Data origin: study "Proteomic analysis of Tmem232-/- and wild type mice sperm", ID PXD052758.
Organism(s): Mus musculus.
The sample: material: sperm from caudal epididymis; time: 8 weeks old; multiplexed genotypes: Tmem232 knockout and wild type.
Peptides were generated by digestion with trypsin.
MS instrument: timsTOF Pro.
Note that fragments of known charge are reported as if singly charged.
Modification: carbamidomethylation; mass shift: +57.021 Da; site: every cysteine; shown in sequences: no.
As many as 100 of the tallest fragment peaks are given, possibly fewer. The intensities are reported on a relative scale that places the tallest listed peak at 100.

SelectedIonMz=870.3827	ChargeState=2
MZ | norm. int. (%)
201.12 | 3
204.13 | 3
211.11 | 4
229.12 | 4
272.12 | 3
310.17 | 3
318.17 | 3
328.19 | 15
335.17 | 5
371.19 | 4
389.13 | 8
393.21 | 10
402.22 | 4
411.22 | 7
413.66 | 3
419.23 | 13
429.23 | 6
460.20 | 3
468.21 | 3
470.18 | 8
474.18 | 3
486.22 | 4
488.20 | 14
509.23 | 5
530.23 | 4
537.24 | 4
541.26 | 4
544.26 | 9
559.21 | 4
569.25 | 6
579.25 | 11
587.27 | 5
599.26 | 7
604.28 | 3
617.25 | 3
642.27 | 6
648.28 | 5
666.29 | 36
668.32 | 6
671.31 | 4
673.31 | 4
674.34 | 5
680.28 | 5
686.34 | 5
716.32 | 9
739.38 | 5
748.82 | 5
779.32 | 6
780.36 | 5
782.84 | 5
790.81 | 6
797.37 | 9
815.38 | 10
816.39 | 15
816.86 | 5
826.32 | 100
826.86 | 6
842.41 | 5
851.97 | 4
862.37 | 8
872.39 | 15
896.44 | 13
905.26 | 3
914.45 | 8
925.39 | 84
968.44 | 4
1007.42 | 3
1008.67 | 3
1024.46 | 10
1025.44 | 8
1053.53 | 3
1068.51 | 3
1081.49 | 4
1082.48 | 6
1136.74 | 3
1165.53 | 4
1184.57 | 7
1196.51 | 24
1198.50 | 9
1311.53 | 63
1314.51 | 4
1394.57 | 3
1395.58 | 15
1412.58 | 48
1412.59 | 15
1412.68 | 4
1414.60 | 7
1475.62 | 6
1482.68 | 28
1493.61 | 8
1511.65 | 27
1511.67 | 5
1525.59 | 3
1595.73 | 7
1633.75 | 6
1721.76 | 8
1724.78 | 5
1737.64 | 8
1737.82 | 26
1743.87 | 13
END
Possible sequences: {"EVVTDN[Deamidated]GVVCSCTNGK": 0.95}
PTMs: deamidation on N6 | Chemical formula: C68H114N20O29S2 | Precursor mass error: +0.4 ppm | Matched intensity: 56% | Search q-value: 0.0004 | Source protein: Mucin-2 (Muc5b, E9Q5I3) | Organism: Mus musculus | Residues the ladder does not order: E1-V2, G15-K16
Fragment assignments: 204.13 is y_2 | 318.17 is y_3 | 419.23 is y_4 | 579.25 is y_5 | 666.29 is y_6 | 826.32 is y_7 | 925.39 is y_8 | 1024.46 is y_9 | 1081.49 is y_10 | 1196.51 is y_11 | 1311.53 is y_12 | 1412.58 is y_13 | 1511.65 is y_14 | 229.12 is b_2 | 328.19 is b_3 | 429.23 is b_4 | 544.26 is b_5 | 716.32 is b_7 | 815.38 is b_8 | 914.45 is b_9 | 648.28 is y_6-18 | 1007.42 is y_9-17 | 1394.57 is y_13-18 | 1493.61 is y_14-18 | 211.11 is b_2-18 | 310.17 is b_3-18 | 411.22 is b_4-18 | 642.27 is b_6-17 | 797.37 is b_8-18 | 896.44 is b_9-18 | 201.12 is a_2 | 389.13 is int TDN[Deamidated]G